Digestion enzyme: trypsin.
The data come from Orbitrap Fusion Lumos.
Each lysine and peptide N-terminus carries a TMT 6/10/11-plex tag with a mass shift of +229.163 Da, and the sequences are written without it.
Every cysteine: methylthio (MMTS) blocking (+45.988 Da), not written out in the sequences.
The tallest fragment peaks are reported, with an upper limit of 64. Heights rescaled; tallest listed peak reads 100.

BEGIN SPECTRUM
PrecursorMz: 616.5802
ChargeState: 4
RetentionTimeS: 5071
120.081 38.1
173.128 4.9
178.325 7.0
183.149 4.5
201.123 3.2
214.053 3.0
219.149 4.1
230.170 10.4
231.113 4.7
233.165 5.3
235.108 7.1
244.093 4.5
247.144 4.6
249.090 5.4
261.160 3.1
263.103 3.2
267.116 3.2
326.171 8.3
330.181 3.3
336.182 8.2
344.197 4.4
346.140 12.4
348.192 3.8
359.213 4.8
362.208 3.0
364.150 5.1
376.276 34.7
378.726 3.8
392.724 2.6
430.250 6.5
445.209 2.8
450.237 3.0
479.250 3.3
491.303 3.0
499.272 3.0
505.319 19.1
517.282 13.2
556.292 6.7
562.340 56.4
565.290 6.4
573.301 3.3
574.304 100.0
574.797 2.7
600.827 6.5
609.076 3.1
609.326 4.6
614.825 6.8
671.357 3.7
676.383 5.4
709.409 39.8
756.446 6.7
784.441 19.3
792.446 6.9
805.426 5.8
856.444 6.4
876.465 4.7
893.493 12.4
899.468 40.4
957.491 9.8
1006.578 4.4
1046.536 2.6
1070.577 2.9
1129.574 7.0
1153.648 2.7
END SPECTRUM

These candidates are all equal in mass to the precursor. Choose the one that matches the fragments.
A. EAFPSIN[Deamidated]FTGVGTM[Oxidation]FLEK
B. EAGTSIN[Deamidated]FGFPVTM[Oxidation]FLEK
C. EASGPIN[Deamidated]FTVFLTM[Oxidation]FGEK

Best fit: C
Matched b and y ions per candidate: 5 for A, 4 for B and 17 for C.

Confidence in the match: high, 99%
Labelled peaks:
574.304: b4
562.340: y3
899.468: b7
709.409: y4
120.081: immonium F
376.276: y1
784.441: b6
505.319: y2
517.282: b3
346.140: N[Deamidated]FT-H2O internal
893.493: y6-CH4SO
230.170: whole tag
957.491: y6
326.171: PIN[Deamidated] internal
235.108: N[Deamidated]F-CO internal
1129.574: b9-H2O
792.446: y5-CH4SO
756.446: a6
556.292: b4-H2O
430.250: b2
856.444: y5
249.090: TM[Oxidation] internal
233.165: FL-CO internal
364.150: N[Deamidated]FT internal
173.128: TV-CO internal
359.213: b1
247.144: VF internal
609.326: y8++
344.197: FLT-H2O internal
1006.578: y7-CH4SO
219.149: VF-CO internal
348.192: FTV internal
671.357: b5
330.181: FTV-H2O internal
479.250: y6++
201.123: TV internal
263.103: N[Deamidated]F internal
261.160: FL internal
499.272: b3-H2O
362.208: FLT internal
1070.577: y7
1153.648: y8-CH4SO
1046.536: b8